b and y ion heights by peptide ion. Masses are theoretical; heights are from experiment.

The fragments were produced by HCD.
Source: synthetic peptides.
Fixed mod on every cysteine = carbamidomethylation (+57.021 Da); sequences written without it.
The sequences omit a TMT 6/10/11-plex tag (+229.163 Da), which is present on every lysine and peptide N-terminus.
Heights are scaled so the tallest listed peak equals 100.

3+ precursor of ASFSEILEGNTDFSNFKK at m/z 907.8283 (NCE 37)
301.2073 : 44 <b1>
367.2704 : 4 <y2++>
376.2757 : 50 <y1>
388.2393 : 30 <b2>
440.8047 : 12 <y3++>
497.8261 : 14 <y4++>
535.3077 : 19 <b3>
541.3422 : 12 <y5++>
614.8763 : 86 <y6++>
622.3398 : 20 <b4>
672.3898 : 7 <y7++>
722.9136 : 12 <y8++>
733.5336 : 10 <y2>
751.3824 : 100 <b5>
808.4459 : 20 <y10++>
864.4664 : 70 <b6>
880.6021 : 12 <y3>
929.5092 : 11 <y12++>
977.5505 : 26 <b7>
994.6450 : 7 <y4>
1081.6770 : 15 <y5>
1106.5931 : 21 <b8>
1163.6146 : 7 <b9>
1228.7454 : 9 <y6>

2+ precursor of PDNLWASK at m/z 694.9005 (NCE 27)
376.2757 : 17 <y1>
442.2499 : 100 <b2>
463.3078 : 26 <y2>
534.3448 : 26 <y3>
556.2928 : 17 <b3>
669.3769 : 30 <b4>
720.4242 : 39 <y4>
833.5082 : 9 <y5>
855.4562 : 13 <b5>
926.4933 : 9 <b6>
947.5512 : 43 <y6>
1013.5254 : 4 <b7>

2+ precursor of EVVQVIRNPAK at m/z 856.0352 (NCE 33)
359.2128 : 94 <b1>
376.2757 : 77 <y1>
407.7585 : 6 <y5++>
447.3128 : 7 <y2>
458.2812 : 83 <b2>
513.8347 : 7 <y7++>
527.3345 : 18 <b7++>
544.3656 : 100 <y3>
557.3496 : 62 <b3>
577.8640 : 9 <y8++>
584.3560 : 34 <b8++>
658.4086 : 54 <y4>
668.4009 : 19 <b10++>
676.9324 : 87 <y10++>
685.4082 : 50 <b4>
784.4766 : 39 <b5>
814.5096 : 33 <y5>
897.5607 : 33 <b6>
927.5937 : 30 <y6>
1026.6621 : 25 <y7>
1053.6617 : 25 <b7>
1154.7207 : 43 <y8>
1167.7047 : 28 <b8>
1253.7891 : 42 <y9>
1335.7946 : 19 <b10>
1352.8575 : 36 <y10>

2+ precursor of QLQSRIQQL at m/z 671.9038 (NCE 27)
260.1605 : 16 <y2>
358.2288 : 63 <b1>
388.2191 : 16 <y3>
421.7559 : 21 <b5++>
471.3128 : 29 <b2>
478.2979 : 8 <b6++>
542.3273 : 24 <b7++>
599.3714 : 32 <b3>
606.3565 : 100 <b8++>
657.4042 : 13 <y5>
686.4034 : 11 <b4>
744.4363 : 18 <y6>
872.4948 : 18 <y7>
985.5789 : 39 <y8>

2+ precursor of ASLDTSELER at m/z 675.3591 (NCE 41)
175.1190 : 100 <y1>
301.2073 : 30 <b1>
304.1616 : 10 <y2>
388.2393 : 25 <b2>
417.2456 : 36 <y3>
501.3234 : 20 <b3>
546.2882 : 4 <y4>
616.3503 : 75 <b4>
633.3203 : 10 <y5>
717.3980 : 20 <b5>
734.3679 : 85 <y6>
804.4301 : 25 <b6>
849.3948 : 10 <y7>
933.4727 : 55 <b7>
962.4789 : 5 <y8>
1046.5568 : 9 <b8>
1049.5110 : 22 <y9>
1175.5994 : 16 <b9>

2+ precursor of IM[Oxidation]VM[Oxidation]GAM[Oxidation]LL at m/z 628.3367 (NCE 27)
132.1019 : 3 <y1>
245.1860 : 56 <y2>
392.2214 : 25 <y3>
490.2897 : 6 <b2>
520.2800 : 3 <y5>
589.3581 : 17 <b3>
667.3154 : 3 <y6>
736.3935 : 36 <b4>
793.4150 : 28 <b5>
864.4521 : 100 <b6>
1011.4875 : 97 <b7>
1124.5715 : 8 <b8>

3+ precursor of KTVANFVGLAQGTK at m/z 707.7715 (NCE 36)
344.7415 : 7 <b2++>
376.2757 : 38 <y1>
394.2757 : 11 <b3++>
429.7943 : 20 <b4++>
477.3234 : 15 <y2>
486.8158 : 96 <b5++>
534.3448 : 62 <y3>
560.3500 : 91 <b6++>
609.8842 : 40 <b7++>
638.3949 : 100 <b8++>
662.4034 : 36 <y4>
688.4758 : 3 <b2>
694.9370 : 19 <b9++>
730.4555 : 9 <b10++>
733.4406 : 41 <y5>
787.5442 : 4 <b3>
794.4848 : 4 <b11++>
846.5247 : 5 <y6>
858.5813 : 4 <b4>
873.5193 : 2 <b13++>
903.5461 : 30 <y7>
972.6243 : 10 <b5>
1002.6145 : 7 <y8>
1119.6926 : 7 <b6>
1149.6830 : 1 <y9>
1218.7611 : 2 <b7>
1275.7825 : 3 <b8>
1459.9037 : 1 <b10>

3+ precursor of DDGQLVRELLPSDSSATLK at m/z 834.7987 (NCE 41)
345.1971 : 39 <b1>
376.2757 : 100 <y1>
460.2241 : 74 <b2>
489.3598 : 43 <y2>
507.2825 : 26 <b7++>
517.2455 : 11 <b3>
567.8138 : 3 <y9++>
571.8038 : 30 <b8++>
590.4075 : 37 <y3>
628.3458 : 25 <b9++>
645.3041 : 60 <b4>
661.4446 : 18 <y4>
684.8879 : 20 <b10++>
733.4142 : 4 <b11++>
748.4766 : 10 <y5>
758.3882 : 52 <b5>
776.9302 : 4 <b12++>
834.4437 : 42 <b13++>
857.4566 : 24 <b6>
877.9597 : 6 <b14++>
921.4758 : 7 <b15++>
950.5356 : 6 <y7>
956.9943 : 4 <b16++>
1007.5181 : 2 <b17++>
1022.0860 : 11 <y17++>
1037.5676 : 7 <y8>
1079.5995 : 2 <y18++>
1134.6204 : 24 <y9>
1142.6003 : 3 <b8>
1247.7045 : 4 <y10>
1255.6843 : 3 <b9>
1368.7684 : 5 <b10>

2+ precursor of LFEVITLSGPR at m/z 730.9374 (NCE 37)
175.1190 : 13 <y1>
272.1717 : 12 <y2>
329.1932 : 15 <y3>
343.2543 : 100 <b1>
416.2252 : 13 <y4>
490.3227 : 32 <b2>
529.3093 : 11 <y5>
619.3653 : 78 <b3>
630.3569 : 21 <y6>
718.4337 : 78 <b4>
743.4410 : 30 <y7>
831.5178 : 50 <b5>
842.5094 : 46 <y8>
932.5654 : 38 <b6>
971.5520 : 37 <y9>
1045.6495 : 9 <b7>
1118.6205 : 94 <y10>
1132.6815 : 10 <b8>
1189.7030 : 4 <b9>

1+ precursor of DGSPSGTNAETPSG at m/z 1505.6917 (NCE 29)
260.1241 : 3 <y3>
345.1971 : 12 <b1>
489.2506 : 18 <b3>
673.3354 : 11 <b5>
730.3569 : 6 <b6>
831.4046 : 12 <b7>
945.4475 : 20 <b8>
1016.4846 : 23 <b9>
1017.4484 : 21 <y11>
1145.5272 : 66 <b10>
1161.5018 : 7 <y13>
1246.5750 : 100 <b11>
1430.6597 : 6 <b13>